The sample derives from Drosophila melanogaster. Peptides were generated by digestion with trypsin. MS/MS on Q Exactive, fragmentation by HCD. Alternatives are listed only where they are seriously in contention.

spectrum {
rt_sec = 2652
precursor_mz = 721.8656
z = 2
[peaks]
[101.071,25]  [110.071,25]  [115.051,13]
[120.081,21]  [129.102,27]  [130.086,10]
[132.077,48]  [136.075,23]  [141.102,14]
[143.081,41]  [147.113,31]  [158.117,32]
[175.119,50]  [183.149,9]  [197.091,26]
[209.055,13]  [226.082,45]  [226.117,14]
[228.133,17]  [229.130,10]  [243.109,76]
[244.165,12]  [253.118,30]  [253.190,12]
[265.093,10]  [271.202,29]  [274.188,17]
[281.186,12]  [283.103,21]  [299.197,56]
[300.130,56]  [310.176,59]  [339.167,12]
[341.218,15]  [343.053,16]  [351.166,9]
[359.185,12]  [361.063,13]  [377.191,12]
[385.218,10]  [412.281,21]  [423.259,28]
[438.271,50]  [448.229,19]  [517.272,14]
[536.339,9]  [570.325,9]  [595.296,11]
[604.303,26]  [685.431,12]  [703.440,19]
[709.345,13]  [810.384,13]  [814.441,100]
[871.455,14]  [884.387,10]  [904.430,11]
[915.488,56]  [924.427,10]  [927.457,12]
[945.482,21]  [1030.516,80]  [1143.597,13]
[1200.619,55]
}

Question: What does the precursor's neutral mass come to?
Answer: 1441.717 Da = 2 × (m/z − 1.00728).

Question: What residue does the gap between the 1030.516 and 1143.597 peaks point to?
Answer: It works out to 113.081, which fits leucine or isoleucine (L/I) (residue mass 113.084).

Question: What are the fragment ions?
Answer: [(101.07, "immonium Q"), (175.12, "y1"), (226.08, "b2-NH3"), (243.11, "b2"), (274.19, "y2"), (283.10, "b3-NH3"), (300.13, "b3"), (385.22, "y3-H2O"), (517.27, "y5"), (604.30, "y6"), (814.44, "y8"), (915.49, "y9"), (1030.52, "y10"), (1143.60, "y11"), (1200.62, "y12")]

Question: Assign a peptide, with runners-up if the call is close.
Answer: NQGIDTPISGGEVR (near certain)

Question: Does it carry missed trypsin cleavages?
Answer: Count: 0.